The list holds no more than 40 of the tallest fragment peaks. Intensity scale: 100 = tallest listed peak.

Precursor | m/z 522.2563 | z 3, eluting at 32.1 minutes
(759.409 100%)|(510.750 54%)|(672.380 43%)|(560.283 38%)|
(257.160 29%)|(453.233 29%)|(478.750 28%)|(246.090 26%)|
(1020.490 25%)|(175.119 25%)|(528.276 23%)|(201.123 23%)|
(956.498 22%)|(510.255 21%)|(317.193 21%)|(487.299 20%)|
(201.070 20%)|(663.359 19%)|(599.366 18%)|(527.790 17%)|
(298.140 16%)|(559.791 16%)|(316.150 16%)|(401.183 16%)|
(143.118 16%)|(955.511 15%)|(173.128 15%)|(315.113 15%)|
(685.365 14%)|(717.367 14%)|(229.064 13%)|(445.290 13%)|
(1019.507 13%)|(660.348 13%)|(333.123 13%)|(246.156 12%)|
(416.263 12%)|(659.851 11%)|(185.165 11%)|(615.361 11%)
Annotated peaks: y1 +R = 175.119, y2 +A = 246.156, y3 +A = 317.193, y4 +K = 445.290, y6 +AM(+15.99) = 663.359, y8²⁺ +NQ = 453.233, y9 +N(+0.98) = 1020.490, y9²⁺ = 510.750, y10²⁺ +V = 560.283, y12²⁺ +SL = 660.348, y13²⁺ +N = 717.367, b2 +MN = 246.090, b3 +S = 333.123, y6-CH4SO = 599.366, y9-CH4SO = 956.498, y9-CH4SO²⁺ = 478.750, y13-CH4SO²⁺ = 685.365, b2-NH3 = 229.064, b3-H2O = 315.113
ID: MNSLVN(+0.98)NQAM(+15.99)KAAR
Confidence: 0.90
Not ruled out: MNSLVNN(+0.98)QAM(+15.99)KAAR 0.10
Positional isomers that this scan does not fully resolve.
Mods: deamidation on N6 and oxidation on M10; Elemental formula: C62H109N21O22S2; Intensity explained: 47%; Backbone bonds with an ion: 11 of 13; Neutral mass: 1563.747 Da; Residues whose order the peaks leave open: N7-Q8, A9-M10

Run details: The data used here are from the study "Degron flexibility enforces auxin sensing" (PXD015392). Biological source: Arabidopsis thaliana. Proteolytic enzyme: trypsin. Instrument for these spectra: Q Exactive Plus.